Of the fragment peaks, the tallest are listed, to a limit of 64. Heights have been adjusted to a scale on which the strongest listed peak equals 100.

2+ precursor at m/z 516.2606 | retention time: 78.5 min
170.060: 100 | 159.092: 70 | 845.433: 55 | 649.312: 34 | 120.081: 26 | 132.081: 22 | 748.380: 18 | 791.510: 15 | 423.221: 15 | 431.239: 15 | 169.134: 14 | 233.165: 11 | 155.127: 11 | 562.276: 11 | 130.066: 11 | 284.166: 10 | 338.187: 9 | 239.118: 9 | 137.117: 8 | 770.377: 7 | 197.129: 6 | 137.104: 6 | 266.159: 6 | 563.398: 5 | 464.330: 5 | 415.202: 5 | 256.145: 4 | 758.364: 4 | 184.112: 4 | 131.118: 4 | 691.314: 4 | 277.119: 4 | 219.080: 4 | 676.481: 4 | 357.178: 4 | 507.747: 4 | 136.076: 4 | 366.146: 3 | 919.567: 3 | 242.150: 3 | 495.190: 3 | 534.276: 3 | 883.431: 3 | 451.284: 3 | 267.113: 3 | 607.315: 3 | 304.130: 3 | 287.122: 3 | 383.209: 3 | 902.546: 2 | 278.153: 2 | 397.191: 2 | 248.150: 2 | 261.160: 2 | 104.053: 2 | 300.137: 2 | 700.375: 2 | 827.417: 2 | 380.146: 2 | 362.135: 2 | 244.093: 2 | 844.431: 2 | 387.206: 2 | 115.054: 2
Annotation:
ion	m/z
y1 +K[Label:13C(6)15N(2)]	155.127
y3 +FE	431.239
y4 +M	562.276
y5 +S	649.312
y6 +V	748.380
y7 +P	845.433
y7++	423.221
b3 +WPV	383.209
y1-H2O	137.117
y2-H2O	266.159
y7-H2O	827.417
a2	256.145
parent-NH3++	507.747
int. PV-CO	169.134
int. PV	197.129
int. SM	219.080
int. FE	277.119
int. SMF	366.146
int. PVSM	415.202
int. SMFE	495.190
int. PVSMFE	691.314
M immonium	104.053
F immonium	120.081
W immonium	159.092
Top hit: WPVSMFEK[Label:13C(6)15N(2)]
Match probability: 99%
Calculated monoisotopic mass: 1030.5037 Da
Precursor mass error: +2.8 ppm
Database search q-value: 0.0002
Protein: Glycogen phosphorylase, brain form (PYGB, P11216)
Position in protein: 388-395

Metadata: In terms of species, the sample is from Homo sapiens. Sample conditions: strain: SNU-16; material: cells; health: stomach cancer; fraction: fraction 6. Proteins were digested with trypsin. Fragmentation by HCD; spectra measured on Q Exactive.